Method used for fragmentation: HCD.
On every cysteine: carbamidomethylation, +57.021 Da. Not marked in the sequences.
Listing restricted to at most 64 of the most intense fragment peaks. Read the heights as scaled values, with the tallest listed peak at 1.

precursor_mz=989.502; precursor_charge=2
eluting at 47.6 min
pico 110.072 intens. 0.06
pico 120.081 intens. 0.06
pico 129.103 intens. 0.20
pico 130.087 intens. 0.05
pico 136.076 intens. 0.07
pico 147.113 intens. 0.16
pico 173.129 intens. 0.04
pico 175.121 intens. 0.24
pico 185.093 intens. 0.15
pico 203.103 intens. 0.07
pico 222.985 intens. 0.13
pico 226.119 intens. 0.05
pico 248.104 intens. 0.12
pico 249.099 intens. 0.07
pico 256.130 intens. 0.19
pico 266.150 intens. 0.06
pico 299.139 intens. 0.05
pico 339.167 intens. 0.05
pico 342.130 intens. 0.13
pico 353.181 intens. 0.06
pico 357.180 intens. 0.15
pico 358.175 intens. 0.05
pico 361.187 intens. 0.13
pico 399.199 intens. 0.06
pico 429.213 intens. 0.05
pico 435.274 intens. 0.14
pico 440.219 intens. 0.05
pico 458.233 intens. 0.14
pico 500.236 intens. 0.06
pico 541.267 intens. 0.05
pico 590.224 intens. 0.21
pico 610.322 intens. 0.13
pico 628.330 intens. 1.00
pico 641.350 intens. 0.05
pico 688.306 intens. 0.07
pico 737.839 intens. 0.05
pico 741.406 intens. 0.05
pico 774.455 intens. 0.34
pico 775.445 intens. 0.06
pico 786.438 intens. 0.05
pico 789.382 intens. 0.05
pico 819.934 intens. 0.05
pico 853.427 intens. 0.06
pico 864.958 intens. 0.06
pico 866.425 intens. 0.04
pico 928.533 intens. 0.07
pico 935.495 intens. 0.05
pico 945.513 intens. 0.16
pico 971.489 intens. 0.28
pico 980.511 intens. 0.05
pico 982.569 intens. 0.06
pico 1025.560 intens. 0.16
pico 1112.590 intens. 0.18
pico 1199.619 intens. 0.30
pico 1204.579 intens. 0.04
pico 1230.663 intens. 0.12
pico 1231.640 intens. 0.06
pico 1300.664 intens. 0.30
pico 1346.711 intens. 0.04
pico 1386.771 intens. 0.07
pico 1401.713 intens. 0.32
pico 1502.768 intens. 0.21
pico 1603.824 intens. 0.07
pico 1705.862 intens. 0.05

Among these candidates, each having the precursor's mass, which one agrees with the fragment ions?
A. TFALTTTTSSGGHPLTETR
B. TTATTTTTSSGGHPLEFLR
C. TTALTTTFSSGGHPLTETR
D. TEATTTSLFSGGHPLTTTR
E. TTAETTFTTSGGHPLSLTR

B
Per candidate, the matched b and y ions number 1 for A, 12 for B, 2 for C, 1 for D and 2 for E.

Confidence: 0.99
Annotation: y1 175.121 | y3 435.274 | y6 774.455 | y9 1025.560 | y10 1112.590 | y11 1199.619 | y12 1300.664 | y13 1401.713 | y14 1502.768 | y15 1603.824 | b2 203.103 | b9 866.425 | b2-H2O 185.093 | b3-H2O 256.130 | b4-H2O 357.180 | b5-H2O 458.233 | precursor-H2O(2+) 980.511 | Imm-H 110.072 | Imm-F 120.081